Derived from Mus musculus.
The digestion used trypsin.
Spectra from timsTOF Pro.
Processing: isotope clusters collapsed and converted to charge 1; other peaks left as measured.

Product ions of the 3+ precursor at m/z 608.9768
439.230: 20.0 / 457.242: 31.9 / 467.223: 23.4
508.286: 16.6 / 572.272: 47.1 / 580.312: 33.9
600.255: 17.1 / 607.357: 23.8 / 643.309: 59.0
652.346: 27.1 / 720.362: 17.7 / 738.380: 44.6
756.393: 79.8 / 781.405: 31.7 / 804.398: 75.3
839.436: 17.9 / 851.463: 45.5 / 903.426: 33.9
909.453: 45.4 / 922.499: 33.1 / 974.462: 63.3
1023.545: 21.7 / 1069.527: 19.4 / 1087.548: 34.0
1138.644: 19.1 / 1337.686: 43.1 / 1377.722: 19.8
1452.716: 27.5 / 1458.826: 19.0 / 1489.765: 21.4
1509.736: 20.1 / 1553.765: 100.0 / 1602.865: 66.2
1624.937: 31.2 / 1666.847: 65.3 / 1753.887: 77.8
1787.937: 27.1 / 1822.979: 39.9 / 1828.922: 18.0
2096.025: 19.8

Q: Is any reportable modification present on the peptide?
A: Yes. Mods: oxidation on M10.

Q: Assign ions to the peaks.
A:
* 457.242 = y3
* 467.223 = ITDH internal
* 572.272 = y4
* 643.309 = y5
* 720.362 = b7-18
* 738.380 = b7
* 756.393 = y6
* 851.463 = b8
* 903.426 = y7
* 922.499 = b9
* 974.462 = y8
* 1023.545 = y9-64
* 1069.527 = b10
* 1087.548 = y9
* 1337.686 = y11
* 1452.716 = y12
* 1489.765 = y13-64
* 1553.765 = y13
* 1666.847 = y14
* 1753.887 = y15

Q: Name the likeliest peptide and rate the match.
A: ASITDHLIAM[Oxidation]LADYFK (confidence 99%)

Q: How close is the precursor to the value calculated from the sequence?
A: Against the calculated m/z of 608.9782, the error is -2.3 ppm.

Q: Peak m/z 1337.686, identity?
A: m/z 1337.686, ion y11, the last 11 residues (HLIAMLADYFK), charge 1+.

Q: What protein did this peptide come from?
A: Armadillo repeat-containing protein 8 (Armc8, Q9DBR3), residues 318 to 333.